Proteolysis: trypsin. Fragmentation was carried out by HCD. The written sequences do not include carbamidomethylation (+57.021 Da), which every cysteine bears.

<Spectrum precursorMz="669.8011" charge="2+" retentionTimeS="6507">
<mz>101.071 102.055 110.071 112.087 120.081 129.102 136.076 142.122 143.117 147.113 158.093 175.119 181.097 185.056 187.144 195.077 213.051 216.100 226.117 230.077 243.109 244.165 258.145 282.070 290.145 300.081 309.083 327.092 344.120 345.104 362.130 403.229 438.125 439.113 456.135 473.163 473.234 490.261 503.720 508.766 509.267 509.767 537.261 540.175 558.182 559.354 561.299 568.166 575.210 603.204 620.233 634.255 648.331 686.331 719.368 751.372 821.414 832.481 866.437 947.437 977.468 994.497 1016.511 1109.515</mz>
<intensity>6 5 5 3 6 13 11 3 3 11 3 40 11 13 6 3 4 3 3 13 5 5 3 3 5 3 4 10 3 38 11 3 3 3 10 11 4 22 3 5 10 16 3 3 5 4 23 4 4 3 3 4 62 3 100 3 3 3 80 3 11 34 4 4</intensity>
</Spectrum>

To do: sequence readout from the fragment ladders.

Precursor m/z 669.8011 at 2+ works out to 1337.588 Da neutral mass.

y-ion series, C-terminus onward, starting at 19.018 (water plus a proton):
y1 175.119: +156.101 = R
y2 290.145: +115.026 = D
y3 403.229: +113.084 = L/I
y4 490.261: +87.032 = S
y5 561.299: +71.038 = A
y6 648.331: +87.032 = S
y7 719.368: +71.037 = A
y8 866.437: +147.069 = F
y9 994.497: +128.060 = Q
y10 1109.515: +115.018 = possibly D
MH+ minus the last y ion: 229.08 = a gap that may be D + N (this step gives no order)

The b ladder begins at 1.007 (a proton) and is read from the N-terminus:
b2 230.077: +229.070 = a gap that may be D + N (this step gives no order)
b3 345.104: +115.027 = possibly D
b4 473.163: +128.059 = Q
b5 620.233: +147.070 = F

That gives <gap 229.070><gap 115.027>QFASASLDR; these steps do not settle the rest. L = Leu or Ile.

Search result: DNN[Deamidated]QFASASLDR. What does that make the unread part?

- DN: calculated 229.070, observed 229.070
- N[Deamidated]: calculated 115.027, observed 115.027
Calculated mass 1337.585 Da; observed 1337.588 Da.

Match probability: 99%
Peak annotations:
y(1) 175.119
y(2) 290.145
y(3) 403.229
y(4) 490.261
y(5) 561.299
y(6) 648.331
y(7) 719.368
y(8) 866.437
y(9) 994.497
y(10) 1109.515
b(2) 230.077
b(3) 345.104
b(4) 473.163
b(5) 620.233
y(1)-NH3 158.093
y(4)-NH3 473.234
y(9)-NH3 977.468
b(2)-NH3 213.051
b(3)-H2O 327.092
b(4)-NH3 456.135
b(5)-NH3 603.204
Imm-Q 101.071
Imm-R-NH3 112.087
Imm-F 120.081